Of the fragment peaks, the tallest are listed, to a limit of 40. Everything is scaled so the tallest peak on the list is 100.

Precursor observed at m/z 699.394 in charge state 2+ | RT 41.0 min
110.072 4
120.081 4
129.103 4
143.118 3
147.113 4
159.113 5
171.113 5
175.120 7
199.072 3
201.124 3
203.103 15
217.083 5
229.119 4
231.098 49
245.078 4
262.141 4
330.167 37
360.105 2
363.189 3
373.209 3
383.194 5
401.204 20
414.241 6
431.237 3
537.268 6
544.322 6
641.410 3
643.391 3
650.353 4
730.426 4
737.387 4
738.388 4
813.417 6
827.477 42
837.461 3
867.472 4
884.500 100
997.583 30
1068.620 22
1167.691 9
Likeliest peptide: TEVAIGPSVLNAAR [confident, 99%]
Molecular formula: C60H104N18O20 | Backbone bonds with an ion: 10 of 13 | Species: Homo sapiens | Stretches of unproven order: T1-E2, N11-A13
Marked peaks:
110.072 4 ?
120.081 4 ?
129.103 4 ?
143.118 3 internal VA-CO
147.113 4 ?
159.113 5 ?
171.113 5 internal VA
175.120 7 y1
199.072 3 ?
201.124 3 internal EV-CO
203.103 15 a2
217.083 5 ?
229.119 4 internal EV
231.098 49 b2
245.078 4 ?
262.141 4 ?
330.167 37 b3
360.105 2 ?
363.189 3 ?
373.209 3 a4
383.194 5 b4-H2O
401.204 20 b4
414.241 6 y8++
431.237 3 y4
537.268 6 ?
544.322 6 y5
641.410 3 ?
643.391 3 y6
650.353 4 b7-H2O
730.426 4 y7
737.387 4 b8-H2O
738.388 4 ?
813.417 6 ?
827.477 42 y8
837.461 3 ?
867.472 4 y9-NH3
884.500 100 y9
997.583 30 y10
1068.620 22 y11
1167.691 9 y12

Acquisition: The biological source of the sample is Homo sapiens. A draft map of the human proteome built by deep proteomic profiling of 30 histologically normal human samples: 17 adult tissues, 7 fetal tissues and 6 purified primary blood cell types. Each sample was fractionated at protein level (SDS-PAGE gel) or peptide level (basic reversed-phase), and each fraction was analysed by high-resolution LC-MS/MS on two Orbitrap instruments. MS/MS fragmentation: HCD.